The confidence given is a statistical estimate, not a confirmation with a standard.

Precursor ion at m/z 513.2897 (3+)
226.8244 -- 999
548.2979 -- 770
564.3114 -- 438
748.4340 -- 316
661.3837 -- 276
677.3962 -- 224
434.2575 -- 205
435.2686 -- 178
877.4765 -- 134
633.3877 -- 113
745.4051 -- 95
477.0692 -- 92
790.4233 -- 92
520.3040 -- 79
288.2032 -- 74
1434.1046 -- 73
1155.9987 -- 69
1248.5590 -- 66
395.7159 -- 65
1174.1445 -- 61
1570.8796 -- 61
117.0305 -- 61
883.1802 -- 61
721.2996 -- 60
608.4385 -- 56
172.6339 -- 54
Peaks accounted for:
548.2979 → b_2
564.3114 → y_4
748.4340 → y_6
661.3837 → b_3
677.3962 → y_5
434.2575 → b_1
435.2686 → y_3
877.4765 → y_7
633.3877 → a_3
790.4233 → b_4
520.3040 → a_2
288.2032 → y_2
Peptide matches: {"(tmtpro)-ENLEAIEFLR": "very high"}
Formula: C63[13C]7H113N15[15N]2O21
Monoisotopic mass: 1536.8472 Da
Intensity explained: 61%
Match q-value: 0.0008
Precursor neutral mass: 1536.847 Da

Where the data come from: Proteins were proteolysed with trypsin. Data acquired on Orbitrap Fusion Lumos.